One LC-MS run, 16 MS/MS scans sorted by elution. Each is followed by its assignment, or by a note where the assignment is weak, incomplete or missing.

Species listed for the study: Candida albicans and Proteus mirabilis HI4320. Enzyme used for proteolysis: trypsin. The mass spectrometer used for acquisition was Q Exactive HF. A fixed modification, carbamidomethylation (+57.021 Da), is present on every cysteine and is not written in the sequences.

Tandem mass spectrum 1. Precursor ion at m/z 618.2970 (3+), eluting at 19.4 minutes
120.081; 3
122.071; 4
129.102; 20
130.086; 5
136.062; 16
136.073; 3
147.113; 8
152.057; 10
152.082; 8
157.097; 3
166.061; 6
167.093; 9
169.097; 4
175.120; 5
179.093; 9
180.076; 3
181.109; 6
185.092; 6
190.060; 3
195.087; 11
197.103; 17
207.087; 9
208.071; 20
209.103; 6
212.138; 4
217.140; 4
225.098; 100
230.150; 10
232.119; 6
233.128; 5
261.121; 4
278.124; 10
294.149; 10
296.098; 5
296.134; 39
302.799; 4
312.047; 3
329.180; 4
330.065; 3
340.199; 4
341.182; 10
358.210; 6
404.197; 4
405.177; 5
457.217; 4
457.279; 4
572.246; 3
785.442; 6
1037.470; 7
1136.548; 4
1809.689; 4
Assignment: SHAPYSHSHSGIAVQM(+15.99)K (fairly high)
Mods: oxidation on M16 | Matched intensity: 58% | Backbone bonds with an ion: 4 of 16 | Measured neutral mass: 1851.869 Da | Stretches of unproven order: S1-H2, P4-Q15
Matched peaks: 129.102 = y1-H2O; 130.086 = y1-NH3; 136.073 = imm(Y); 147.113 = y1; 169.097 = internal AP; 181.109 = internal HA-CO; 197.103 = a2; 207.087 = b2-H2O; 209.103 = internal HA; 225.098 = b2; 230.150 = y2-CH4SO; 278.124 = b3-H2O; 294.149 = y2; 296.134 = b3; 329.180 = internal SGIA; 358.210 = y3-CH4SO; 404.197 = y3-H2O; 405.177 = y3-NH3; 457.279 = y4-CH4SO; 572.246 = internal PYSHS

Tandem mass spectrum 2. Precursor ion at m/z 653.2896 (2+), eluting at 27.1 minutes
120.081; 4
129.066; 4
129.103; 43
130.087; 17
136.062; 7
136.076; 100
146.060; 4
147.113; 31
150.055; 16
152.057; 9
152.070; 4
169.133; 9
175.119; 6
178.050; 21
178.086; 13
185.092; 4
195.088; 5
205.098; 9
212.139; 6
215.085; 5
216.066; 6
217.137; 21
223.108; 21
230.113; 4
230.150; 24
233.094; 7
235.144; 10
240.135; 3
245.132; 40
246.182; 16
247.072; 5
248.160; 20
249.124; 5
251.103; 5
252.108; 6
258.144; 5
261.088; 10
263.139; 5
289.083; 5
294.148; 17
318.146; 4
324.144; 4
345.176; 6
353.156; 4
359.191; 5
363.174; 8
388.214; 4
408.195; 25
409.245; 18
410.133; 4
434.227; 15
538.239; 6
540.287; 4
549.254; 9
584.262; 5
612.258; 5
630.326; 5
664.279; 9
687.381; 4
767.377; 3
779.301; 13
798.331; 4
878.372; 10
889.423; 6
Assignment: GAMTNHWVDM(+15.99)K (fairly high)
Mods: oxidation on M10 | Matched intensity: 22% | Backbone bonds with an ion: 5 of 10 | Measured neutral mass: 1304.565 Da | Stretches of unproven order: G1-A2, M3-H6, V8-D9
Matched peaks: 129.066 = b2; 129.103 = y1-H2O; 130.087 = y1-NH3; 147.113 = y1; 230.150 = y2-CH4SO; 294.148 = y2; 345.176 = y3-CH4SO; 584.262 = a6; 612.258 = b6; 630.326 = y5-CH4SO; 798.331 = b7

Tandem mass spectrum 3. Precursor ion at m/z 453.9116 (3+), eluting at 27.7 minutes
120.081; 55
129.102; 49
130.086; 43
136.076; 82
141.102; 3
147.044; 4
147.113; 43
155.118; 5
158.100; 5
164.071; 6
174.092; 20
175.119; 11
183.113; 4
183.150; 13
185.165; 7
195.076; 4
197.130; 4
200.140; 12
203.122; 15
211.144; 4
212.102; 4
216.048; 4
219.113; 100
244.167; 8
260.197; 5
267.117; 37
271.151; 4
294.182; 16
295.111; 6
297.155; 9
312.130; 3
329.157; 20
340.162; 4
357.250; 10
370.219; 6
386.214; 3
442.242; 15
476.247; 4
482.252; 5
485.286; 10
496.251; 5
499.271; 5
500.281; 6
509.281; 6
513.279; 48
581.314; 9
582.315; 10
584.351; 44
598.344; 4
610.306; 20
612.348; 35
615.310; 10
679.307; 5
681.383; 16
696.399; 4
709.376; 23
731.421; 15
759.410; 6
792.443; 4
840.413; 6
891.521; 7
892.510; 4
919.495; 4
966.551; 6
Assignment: YMVGGRPNQPLK (high)
Mods: none | Matched intensity: 31% | Backbone bonds with an ion: 6 of 11 | Measured neutral mass: 1358.713 Da | Stretches of unproven order: Y1-M2, G4-R6, P7-Q9
Matched peaks: 129.102 = y1-H2O; 130.086 = y1-NH3; 136.076 = imm(Y); 147.113 = y1; 260.197 = y2; 267.117 = a2; 271.151 = internal GGR; 295.111 = b2; 340.162 = internal PNQ; 357.250 = y3; 370.219 = internal VGGR; 696.399 = y6; 966.551 = y9

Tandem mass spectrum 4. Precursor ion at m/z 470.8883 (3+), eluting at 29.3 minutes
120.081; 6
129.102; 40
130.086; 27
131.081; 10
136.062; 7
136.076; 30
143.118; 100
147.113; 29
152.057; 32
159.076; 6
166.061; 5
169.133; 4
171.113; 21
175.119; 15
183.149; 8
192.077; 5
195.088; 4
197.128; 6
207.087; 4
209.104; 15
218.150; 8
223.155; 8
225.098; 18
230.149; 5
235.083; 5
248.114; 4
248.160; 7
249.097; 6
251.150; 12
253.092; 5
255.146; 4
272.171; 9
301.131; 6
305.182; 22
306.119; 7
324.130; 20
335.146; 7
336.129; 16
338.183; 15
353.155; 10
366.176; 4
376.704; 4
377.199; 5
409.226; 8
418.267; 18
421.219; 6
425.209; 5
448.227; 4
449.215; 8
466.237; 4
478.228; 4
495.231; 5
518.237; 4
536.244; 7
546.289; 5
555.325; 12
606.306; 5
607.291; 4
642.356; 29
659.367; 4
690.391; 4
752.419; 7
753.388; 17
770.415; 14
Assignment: QHSAAYM(+15.99)NMLTK (low); QHSAAYMNM(+15.99)LTK (very low)
The peaks do not settle the modification site.
Measured neutral mass: 1409.643 Da
Matched peaks (top candidate): 129.102 = y1-H2O; 130.086 = y1-NH3; 136.076 = imm(Y); 147.113 = y1; 230.149 = y2-H2O; 248.160 = y2; 249.097 = b2-NH3; 335.146 = b3-H2O; 336.129 = b3-NH3; 353.155 = b3; 495.231 = b5

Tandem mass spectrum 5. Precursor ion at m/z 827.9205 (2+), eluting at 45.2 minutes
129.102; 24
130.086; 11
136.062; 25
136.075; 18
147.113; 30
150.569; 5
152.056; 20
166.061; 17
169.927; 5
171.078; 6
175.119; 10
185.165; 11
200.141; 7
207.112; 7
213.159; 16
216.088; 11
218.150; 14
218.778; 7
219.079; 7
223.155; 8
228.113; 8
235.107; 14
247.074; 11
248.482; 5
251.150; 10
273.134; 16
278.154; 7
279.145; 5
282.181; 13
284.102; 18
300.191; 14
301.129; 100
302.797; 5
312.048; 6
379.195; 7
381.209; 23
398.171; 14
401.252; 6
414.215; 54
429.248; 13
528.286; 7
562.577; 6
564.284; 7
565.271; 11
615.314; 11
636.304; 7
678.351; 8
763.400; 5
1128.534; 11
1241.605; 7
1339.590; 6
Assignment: YHIIHNAELANTMK (high)
Mods: none | Matched intensity: 41% | Backbone bonds with an ion: 7 of 13 | Measured neutral mass: 1653.826 Da | Stretches of unproven order: Y1-H2, H5-L9, A10-N11
Matched peaks: 129.102 = y1-H2O; 130.086 = y1-NH3; 136.075 = imm(Y); 147.113 = y1; 273.134 = a2; 278.154 = y2; 301.129 = b2; 379.195 = y3; 414.215 = b3; 564.284 = y5; 1128.534 = y10

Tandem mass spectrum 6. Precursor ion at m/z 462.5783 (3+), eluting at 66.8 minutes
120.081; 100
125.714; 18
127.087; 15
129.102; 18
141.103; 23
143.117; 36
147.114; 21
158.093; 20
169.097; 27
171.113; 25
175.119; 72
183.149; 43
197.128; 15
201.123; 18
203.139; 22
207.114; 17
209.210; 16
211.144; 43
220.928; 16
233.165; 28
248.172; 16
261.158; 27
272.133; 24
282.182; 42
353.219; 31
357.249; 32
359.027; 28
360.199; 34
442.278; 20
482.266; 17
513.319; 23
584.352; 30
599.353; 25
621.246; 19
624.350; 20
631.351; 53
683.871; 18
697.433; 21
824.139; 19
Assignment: APLAAEAMGITANR (fairly high)
Mods: none | Matched intensity: 30% | Backbone bonds with an ion: 6 of 13 | Measured neutral mass: 1384.713 Da | Stretches of unproven order: A1-P2, A5-M8, G9-T11, A12-N13
Matched peaks: 141.103 = a2; 158.093 = y1-NH3; 169.097 = b2; 175.119 = y1; 272.133 = y2-NH3; 282.182 = b3; 353.219 = b4; 360.199 = y3; 631.351 = y6

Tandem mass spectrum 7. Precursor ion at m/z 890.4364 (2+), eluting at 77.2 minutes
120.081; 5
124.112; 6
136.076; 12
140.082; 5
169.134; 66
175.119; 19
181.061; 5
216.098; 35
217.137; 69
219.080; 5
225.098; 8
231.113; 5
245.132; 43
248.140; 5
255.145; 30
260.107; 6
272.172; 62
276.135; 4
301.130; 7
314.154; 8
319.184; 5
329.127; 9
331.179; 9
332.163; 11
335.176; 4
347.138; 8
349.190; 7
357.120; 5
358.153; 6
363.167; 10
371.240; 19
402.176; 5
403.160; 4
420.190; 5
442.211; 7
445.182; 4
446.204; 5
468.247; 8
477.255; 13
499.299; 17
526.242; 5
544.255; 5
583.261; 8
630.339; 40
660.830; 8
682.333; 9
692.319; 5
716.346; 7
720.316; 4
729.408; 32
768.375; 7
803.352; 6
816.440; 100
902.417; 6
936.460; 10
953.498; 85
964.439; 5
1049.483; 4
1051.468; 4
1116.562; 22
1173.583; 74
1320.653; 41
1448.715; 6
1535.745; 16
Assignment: LMSQFGYHSVMQVPR (high)
Mods: none | Matched intensity: 83% | Backbone bonds with an ion: 13 of 14 | Measured neutral mass: 1778.858 Da | Stretches of unproven order: L1-M2
Matched peaks: 120.081 = imm(F); 136.076 = imm(Y); 175.119 = y1; 216.098 = internal SQ; 217.137 = a2; 219.080 = internal MS; 225.098 = internal HS; 245.132 = b2; 248.140 = internal QF-CO; 255.145 = y2-NH3; 260.107 = internal MQ; 272.172 = y2; 276.135 = internal QF; 301.130 = internal YH; 314.154 = b3-H2O; 329.127 = internal MSQ-H2O; 332.163 = b3; 347.138 = internal MSQ; 358.153 = internal GYH; 363.167 = internal SQF; 371.240 = y3; 420.190 = internal SQFG; 442.211 = b4-H2O; 445.182 = internal GYHS; 446.204 = internal SVMQ; 468.247 = y8-H2O++; 477.255 = y8++; 499.299 = y4; 526.242 = b9++; 630.339 = y5; 660.830 = y11++; 716.346 = y12-NH3++; 729.408 = y6; 768.375 = y13++; 816.440 = y7; 953.498 = y8; 964.439 = b8; 1051.468 = b9; 1116.562 = y9; 1173.583 = y10; 1320.653 = y11; 1448.715 = y12; 1535.745 = y13

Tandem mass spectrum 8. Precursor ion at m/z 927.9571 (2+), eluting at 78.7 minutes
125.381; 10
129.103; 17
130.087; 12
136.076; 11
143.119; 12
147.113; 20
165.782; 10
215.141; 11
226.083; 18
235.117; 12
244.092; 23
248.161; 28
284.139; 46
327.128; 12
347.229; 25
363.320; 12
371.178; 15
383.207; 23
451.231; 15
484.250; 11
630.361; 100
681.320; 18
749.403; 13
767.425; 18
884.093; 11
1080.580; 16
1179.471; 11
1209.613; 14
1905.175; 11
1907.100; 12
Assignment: LGMNETEAIEHPWVTK (fairly high)
Mods: none | Matched intensity: 70% | Backbone bonds with an ion: 6 of 15 | Measured neutral mass: 1853.900 Da | Stretches of unproven order: L1-E7, A8-E10, P12-W13
Matched peaks: 129.103 = y1-H2O; 130.087 = y1-NH3; 143.119 = a2; 147.113 = y1; 226.083 = internal NE-H2O; 235.117 = internal HP; 244.092 = internal NE; 248.161 = y2; 284.139 = b3-H2O; 347.229 = y3; 383.207 = internal PWV; 451.231 = internal AIEH; 630.361 = y5; 749.403 = y6-H2O; 767.425 = y6; 1080.580 = y9

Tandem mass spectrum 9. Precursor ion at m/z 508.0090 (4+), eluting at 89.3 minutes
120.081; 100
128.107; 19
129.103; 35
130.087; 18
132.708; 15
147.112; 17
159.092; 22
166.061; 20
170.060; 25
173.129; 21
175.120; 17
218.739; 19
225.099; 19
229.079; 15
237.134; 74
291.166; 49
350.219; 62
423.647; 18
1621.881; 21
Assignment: VHIVQLGDSHTAADFFSGK (low)
Measured neutral mass: 2028.007 Da
Matched peaks: 120.081 = imm(F); 129.103 = y1-H2O; 130.087 = y1-NH3; 147.112 = y1; 225.099 = internal SH; 237.134 = b2; 291.166 = y3; 350.219 = b3

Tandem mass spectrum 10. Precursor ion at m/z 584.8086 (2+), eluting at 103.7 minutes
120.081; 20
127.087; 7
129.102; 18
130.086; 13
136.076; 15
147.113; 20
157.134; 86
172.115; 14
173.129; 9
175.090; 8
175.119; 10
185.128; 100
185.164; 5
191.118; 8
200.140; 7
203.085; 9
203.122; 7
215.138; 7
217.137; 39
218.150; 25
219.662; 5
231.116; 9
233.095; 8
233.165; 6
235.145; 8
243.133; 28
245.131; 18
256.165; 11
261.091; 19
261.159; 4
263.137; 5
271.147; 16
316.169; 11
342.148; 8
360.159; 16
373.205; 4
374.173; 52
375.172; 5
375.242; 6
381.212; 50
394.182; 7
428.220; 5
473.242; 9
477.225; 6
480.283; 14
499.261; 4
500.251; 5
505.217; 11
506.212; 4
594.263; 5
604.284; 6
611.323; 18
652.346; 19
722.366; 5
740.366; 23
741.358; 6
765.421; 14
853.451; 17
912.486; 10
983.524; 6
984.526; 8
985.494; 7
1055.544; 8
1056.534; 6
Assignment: IAMLEMVYAK (high)
Mods: none | Matched intensity: 73% | Backbone bonds with an ion: 8 of 9 | Measured neutral mass: 1167.603 Da | Stretches of unproven order: I1-A2
Matched peaks: 129.102 = y1-H2O; 130.086 = y1-NH3; 136.076 = imm(Y); 147.113 = y1; 157.134 = a2; 175.090 = internal AM-CO; 185.128 = b2; 200.140 = y2-H2O; 203.085 = internal AM; 203.122 = internal MV-CO; 215.138 = internal LE-CO; 217.137 = internal ML-CO; 218.150 = y2; 231.116 = internal MV; 233.095 = internal EM-CO; 235.145 = internal VY-CO; 243.133 = internal LE; 245.131 = internal ML; 261.091 = internal EM; 263.137 = internal VY; 316.169 = b3; 342.148 = internal EMV-H2O; 360.159 = internal EMV; 374.173 = internal MLE; 381.212 = y3; 394.182 = internal MVY; 473.242 = internal LEMV; 480.283 = y4; 505.217 = internal MLEM; 611.323 = y5; 740.366 = y6; 853.451 = y7

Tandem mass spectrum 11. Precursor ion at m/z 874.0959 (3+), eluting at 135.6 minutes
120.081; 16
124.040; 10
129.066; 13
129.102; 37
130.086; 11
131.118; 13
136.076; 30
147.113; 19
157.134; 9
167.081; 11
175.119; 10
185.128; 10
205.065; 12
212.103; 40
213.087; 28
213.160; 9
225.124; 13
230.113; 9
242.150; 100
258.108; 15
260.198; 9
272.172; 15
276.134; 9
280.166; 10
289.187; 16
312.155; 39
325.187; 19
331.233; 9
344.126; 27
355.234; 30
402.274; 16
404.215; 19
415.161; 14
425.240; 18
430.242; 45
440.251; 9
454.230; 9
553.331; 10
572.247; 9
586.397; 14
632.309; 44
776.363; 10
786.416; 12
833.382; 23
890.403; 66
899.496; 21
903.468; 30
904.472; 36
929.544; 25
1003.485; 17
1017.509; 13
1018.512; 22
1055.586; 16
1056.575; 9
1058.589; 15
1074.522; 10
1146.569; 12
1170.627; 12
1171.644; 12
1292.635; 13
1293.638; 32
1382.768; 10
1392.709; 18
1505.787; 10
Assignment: GAEQM(+15.99)NSFKPDVIIALGGGSPMDAAK (fairly high)
Mods: oxidation on M5 | Matched intensity: 35% | Backbone bonds with an ion: 11 of 25 | Measured neutral mass: 2619.266 Da | Stretches of unproven order: G1-A2, Q4-I14, G19-S20, P21-M22
Matched peaks: 120.081 = imm(F); 129.066 = b2; 129.102 = y1-H2O; 130.086 = y1-NH3; 147.113 = y1; 230.113 = a3; 258.108 = b3; 289.187 = y3; 312.155 = internal PDV; 344.126 = internal PMD; 404.215 = y4; 415.161 = internal PMDA; 425.240 = internal PDVI; 440.251 = internal KPDV; 632.309 = y6; 776.363 = y8; 833.382 = y9; 890.403 = y10; 1003.485 = y11; 1074.522 = y12
Another precursor seems to contribute: IQIVFQNPYGSLNPR/2 at m/z 873.47, with 175.119 = y1; 242.150 = b2; 272.172 = y2; 355.234 = b3; 903.468 = y8; 1017.509 = y9; 1292.635 = y11

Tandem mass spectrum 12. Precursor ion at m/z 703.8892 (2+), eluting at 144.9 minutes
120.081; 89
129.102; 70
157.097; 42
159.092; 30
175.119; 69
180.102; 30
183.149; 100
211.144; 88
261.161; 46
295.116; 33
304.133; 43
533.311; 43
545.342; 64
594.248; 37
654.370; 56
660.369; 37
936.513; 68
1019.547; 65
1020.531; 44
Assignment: IPIM(+15.99)YLDVLASR (fairly high)
Mods: oxidation on M4 | Matched intensity: 47% | Backbone bonds with an ion: 5 of 11 | Measured neutral mass: 1405.764 Da | Stretches of unproven order: I1-P2, I3-M4, Y5-L6, V8-S11
Matched peaks: 175.119 = y1; 183.149 = a2; 211.144 = b2; 545.342 = y5; 660.369 = y6; 936.513 = y8; 1019.547 = y9-CH4SO

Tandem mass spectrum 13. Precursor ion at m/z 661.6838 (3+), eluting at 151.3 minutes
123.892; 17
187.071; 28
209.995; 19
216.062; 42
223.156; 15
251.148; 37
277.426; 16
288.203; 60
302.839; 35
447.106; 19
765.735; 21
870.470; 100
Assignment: EGLVYGMLHLPIEQDIR (low)
Measured neutral mass: 1982.030 Da
Matched peaks: 187.071 = b2; 223.156 = internal LH-CO; 251.148 = internal LH; 288.203 = y2; 870.470 = y7

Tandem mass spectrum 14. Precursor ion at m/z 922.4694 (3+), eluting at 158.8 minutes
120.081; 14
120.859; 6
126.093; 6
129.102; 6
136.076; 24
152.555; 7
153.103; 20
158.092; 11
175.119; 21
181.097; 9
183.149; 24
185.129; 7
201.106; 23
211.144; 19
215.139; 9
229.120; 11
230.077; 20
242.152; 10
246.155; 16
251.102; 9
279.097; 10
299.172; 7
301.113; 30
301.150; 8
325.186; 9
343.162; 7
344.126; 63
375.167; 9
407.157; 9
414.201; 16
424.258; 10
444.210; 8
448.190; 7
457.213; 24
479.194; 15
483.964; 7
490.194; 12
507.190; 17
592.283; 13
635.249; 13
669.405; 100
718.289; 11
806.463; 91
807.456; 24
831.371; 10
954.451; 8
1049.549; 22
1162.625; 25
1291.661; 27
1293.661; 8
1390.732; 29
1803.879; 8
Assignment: LPMDYQTINDAIVELQDHPNLVAR (fairly high)
Mods: none | Matched intensity: 76% | Backbone bonds with an ion: 10 of 23 | Measured neutral mass: 2764.386 Da | Stretches of unproven order: L1-P2, M3-D4, Y5-I12, Q16-D17, P19-V22
Matched peaks: 136.076 = imm(Y); 158.092 = y1-NH3; 175.119 = y1; 183.149 = a2; 185.129 = internal AI; 211.144 = b2; 215.139 = internal TI; 229.120 = internal VE; 230.077 = internal ND; 242.152 = internal LQ; 246.155 = y2; 251.102 = internal DY-CO; 279.097 = internal DY; 301.113 = internal NDA; 325.186 = internal PNL; 343.162 = internal IND; 344.126 = internal PMD; 407.157 = internal DYQ; 414.201 = internal INDA; 424.258 = internal PNLV; 444.210 = internal TIND; 457.213 = b4; 507.190 = internal PMDY; 635.249 = internal PMDYQ; 669.405 = y6; 806.463 = y7; 831.371 = b7-H2O; 1049.549 = y9; 1162.625 = y10; 1291.661 = y11; 1390.732 = y12

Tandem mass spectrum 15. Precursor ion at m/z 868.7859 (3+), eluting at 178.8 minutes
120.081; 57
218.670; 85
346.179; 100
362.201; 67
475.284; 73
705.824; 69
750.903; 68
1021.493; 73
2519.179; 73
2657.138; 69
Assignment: VVM(+15.99)MPLEASNLMGAIGGISELLNTK (low)
Measured neutral mass: 2603.336 Da
Matched peaks: 346.179 = b3; 362.201 = y3; 475.284 = y4

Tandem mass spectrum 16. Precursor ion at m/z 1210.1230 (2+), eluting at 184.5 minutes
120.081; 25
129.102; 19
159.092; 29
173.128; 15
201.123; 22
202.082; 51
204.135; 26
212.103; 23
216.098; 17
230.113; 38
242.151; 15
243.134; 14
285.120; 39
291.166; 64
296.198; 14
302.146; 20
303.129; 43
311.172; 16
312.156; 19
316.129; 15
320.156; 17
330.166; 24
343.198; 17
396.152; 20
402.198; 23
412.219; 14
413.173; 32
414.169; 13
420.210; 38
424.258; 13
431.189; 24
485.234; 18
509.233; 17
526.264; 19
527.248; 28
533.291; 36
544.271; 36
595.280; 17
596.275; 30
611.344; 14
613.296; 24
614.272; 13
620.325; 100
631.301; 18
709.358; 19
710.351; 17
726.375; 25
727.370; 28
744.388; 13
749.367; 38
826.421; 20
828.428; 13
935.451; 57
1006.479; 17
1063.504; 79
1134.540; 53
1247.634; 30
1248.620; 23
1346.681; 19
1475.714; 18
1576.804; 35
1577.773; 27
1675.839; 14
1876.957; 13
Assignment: SNTQLSLVTEVLAGAWESLESGK (high)
Mods: none | Matched intensity: 80% | Backbone bonds with an ion: 20 of 22 | Measured neutral mass: 2418.231 Da | Stretches of unproven order: S1-N2, G22-K23
Matched peaks: 129.102 = y1-H2O; 159.092 = imm(W); 173.128 = internal LS-CO; 201.123 = internal LS; 202.082 = b2; 204.135 = y2; 212.103 = internal TQ-H2O; 216.098 = internal NT; 230.113 = internal TQ; 242.151 = internal QL; 243.134 = internal LE; 285.120 = b3-H2O; 291.166 = y3; 303.129 = b3; 312.156 = internal VTE-H2O; 316.129 = internal WE; 330.166 = internal VTE; 343.198 = internal TQL; 402.198 = y4-H2O; 413.173 = b4-H2O; 414.169 = b4-NH3; 420.210 = y4; 431.189 = b4; 526.264 = b5-H2O; 527.248 = b5-NH3; 533.291 = y5; 544.271 = b5; 613.296 = b6-H2O; 614.272 = b6-NH3; 620.325 = y6; 631.301 = b6; 726.375 = b7-H2O; 727.370 = b7-NH3; 744.388 = b7; 749.367 = y7; 826.421 = b8-NH3; 935.451 = y8; 1006.479 = y9; 1063.504 = y10; 1134.540 = y11; 1247.634 = y12; 1346.681 = y13; 1475.714 = y14; 1576.804 = y15; 1675.839 = y16